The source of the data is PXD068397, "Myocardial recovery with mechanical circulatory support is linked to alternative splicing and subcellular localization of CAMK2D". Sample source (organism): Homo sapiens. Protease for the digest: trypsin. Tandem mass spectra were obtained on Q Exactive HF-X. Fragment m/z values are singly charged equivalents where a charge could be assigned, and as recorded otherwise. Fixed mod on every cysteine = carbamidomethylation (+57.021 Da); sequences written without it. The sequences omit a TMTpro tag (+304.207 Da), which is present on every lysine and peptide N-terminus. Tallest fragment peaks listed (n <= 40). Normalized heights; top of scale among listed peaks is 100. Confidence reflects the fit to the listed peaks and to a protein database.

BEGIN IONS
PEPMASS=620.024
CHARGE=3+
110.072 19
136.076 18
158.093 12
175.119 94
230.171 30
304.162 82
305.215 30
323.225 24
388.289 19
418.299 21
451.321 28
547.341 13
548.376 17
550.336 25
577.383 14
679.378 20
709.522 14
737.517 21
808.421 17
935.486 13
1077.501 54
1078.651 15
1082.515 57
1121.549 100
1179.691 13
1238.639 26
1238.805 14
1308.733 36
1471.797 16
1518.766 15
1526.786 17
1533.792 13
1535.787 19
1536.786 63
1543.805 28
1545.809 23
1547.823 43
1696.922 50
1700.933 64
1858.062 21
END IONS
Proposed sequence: KPSEEEYVIR - very strong
Molecular formula: C71[13C]14H138N16[15N]4O25; Matched intensity: 36%; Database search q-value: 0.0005; From protein: Rho guanine nucleotide exchange factor 6 (ARHGEF6, Q15052); Location: 638-647; Residues whose order the peaks leave open: P2-E4, V8-I9
Peak labels: 175.12 -> y(1), 550.34 -> y(4), 679.38 -> y(5), 808.42 -> y(6), 1121.55 -> y(9), 737.52 -> b(1), 1179.69 -> b(5), 1308.73 -> b(6), 1471.80 -> b(7), 158.09 -> y(1)-NH3, 709.52 -> a(1), 1858.06 -> prec, 136.08 -> imm Y, 305.22 -> intact tag